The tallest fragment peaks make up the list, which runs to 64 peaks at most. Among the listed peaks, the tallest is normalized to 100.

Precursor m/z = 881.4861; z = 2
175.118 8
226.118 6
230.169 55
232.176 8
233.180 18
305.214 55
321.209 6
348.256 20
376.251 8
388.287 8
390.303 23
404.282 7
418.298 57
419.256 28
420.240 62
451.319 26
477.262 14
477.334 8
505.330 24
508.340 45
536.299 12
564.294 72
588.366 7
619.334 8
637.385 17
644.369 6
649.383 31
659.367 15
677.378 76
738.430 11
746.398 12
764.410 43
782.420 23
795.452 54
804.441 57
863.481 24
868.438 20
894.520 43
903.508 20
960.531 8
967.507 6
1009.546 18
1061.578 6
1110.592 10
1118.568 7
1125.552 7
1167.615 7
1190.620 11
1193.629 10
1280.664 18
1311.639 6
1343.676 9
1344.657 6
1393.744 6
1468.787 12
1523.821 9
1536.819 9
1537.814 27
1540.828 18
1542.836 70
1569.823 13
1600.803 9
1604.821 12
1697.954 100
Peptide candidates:
1) (tmtpro)-LSM(ox)TDVGTEGK(tmtpro): high
Mods: a TMTpro tag on the N-terminus, oxidation on M3 and a TMTpro tag on K11
Bonds covered: 10 of 10
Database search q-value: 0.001
Source protein: Pulmonary surfactant-associated protein D (Sftpd, P50404)
Position in protein: 312-322
Taxon: Mus musculus
Cleavage: one end was not made by the enzyme
Residues whose order the peaks leave open: none
Assigned peaks:
m/z 418.30: b1
m/z 804.44: b5-CH4SO
m/z 305.21: tag ion
m/z 795.45: y5
m/z 508.34: y2
m/z 894.52: y6
m/z 451.32: y1
m/z 505.33: b2
m/z 390.30: a1
m/z 903.51: b6-CH4SO
m/z 868.44: b5
m/z 1280.66: y10-CH4SO
m/z 1009.55: y7
m/z 637.39: y3
m/z 1190.62: b9-CH4SO
m/z 738.43: y4
m/z 1110.59: y8
m/z 1193.63: y9-CH4SO
m/z 477.33: a2
m/z 960.53: b7-CH4SO
m/z 588.37: b3-CH4SO
m/z 1061.58: b8-CH4SO
m/z 967.51: b6
m/z 1344.66: y10
m/z 1311.64: b10

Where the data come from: The sample was sourced from Mus musculus. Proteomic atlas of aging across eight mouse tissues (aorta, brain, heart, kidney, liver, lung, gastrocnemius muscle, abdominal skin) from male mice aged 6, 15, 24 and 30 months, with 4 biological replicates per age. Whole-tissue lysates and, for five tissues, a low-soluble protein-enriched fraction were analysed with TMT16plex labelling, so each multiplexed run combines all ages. Enzymatic digestion was performed using trypsin. The measurements were made on Orbitrap Fusion Lumos.